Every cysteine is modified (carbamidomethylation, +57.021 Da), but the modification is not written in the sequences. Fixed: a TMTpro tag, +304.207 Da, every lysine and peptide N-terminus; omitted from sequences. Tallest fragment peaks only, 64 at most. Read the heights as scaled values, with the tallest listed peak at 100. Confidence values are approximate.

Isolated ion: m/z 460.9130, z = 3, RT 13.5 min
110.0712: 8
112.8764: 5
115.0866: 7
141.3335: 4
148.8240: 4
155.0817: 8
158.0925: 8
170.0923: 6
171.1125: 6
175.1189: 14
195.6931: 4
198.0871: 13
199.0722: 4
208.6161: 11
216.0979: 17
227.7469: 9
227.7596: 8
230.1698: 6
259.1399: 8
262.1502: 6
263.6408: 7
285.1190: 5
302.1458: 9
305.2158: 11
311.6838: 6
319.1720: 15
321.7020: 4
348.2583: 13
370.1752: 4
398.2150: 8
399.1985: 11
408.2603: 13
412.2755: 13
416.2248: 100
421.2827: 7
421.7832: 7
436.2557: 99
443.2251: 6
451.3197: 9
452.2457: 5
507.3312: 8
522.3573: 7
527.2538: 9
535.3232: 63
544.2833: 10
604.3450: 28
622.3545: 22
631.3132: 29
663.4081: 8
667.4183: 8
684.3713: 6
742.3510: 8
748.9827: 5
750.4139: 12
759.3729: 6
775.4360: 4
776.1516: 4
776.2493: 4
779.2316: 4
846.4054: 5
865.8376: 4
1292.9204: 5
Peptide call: MVSQSQPGSR (confidence 0.99)
Modified residues: only the fixed ones | Formula: C50[13C]7H98N16[15N]2O19S | Calculated mass: 1379.7152 Da | Precursor mass error: +1.4 ppm | Matched intensity: 72% | Bonds covered: 9 of 9 | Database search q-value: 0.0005 | Protein's organism: Homo sapiens | Order not shown by the fragments: none
Peak identities: 155.0817 -> internal-PG | 158.0925 -> y1-NH3 | 175.1189 -> y1 | 198.0871 -> internal-SQ-H2O | 208.6161 -> y4++ | 216.0979 -> internal-SQ | 262.1502 -> y2 | 263.6408 -> y5-H2O++ | 302.1458 -> y3-NH3 | 305.2158 -> tag ion | 319.1720 -> y3 | 398.2150 -> y4-H2O | 399.1985 -> y4-NH3 | 408.2603 -> a1 | 416.2248 -> y4 | 436.2557 -> b1 | 507.3312 -> a2 | 527.2538 -> y5-NH3 | 535.3232 -> b2 | 544.2833 -> y5 | 604.3450 -> b3-H2O | 622.3545 -> b3 | 631.3132 -> y6 | 742.3510 -> y7-NH3 | 750.4139 -> b4 | 759.3729 -> y7 | 846.4054 -> y8

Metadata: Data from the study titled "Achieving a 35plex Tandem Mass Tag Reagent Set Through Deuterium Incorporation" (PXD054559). Organism: Homo sapiens. Experimental condition: material: cells. Peptides were generated by digestion with trypsin. Fragmentation used: HCD.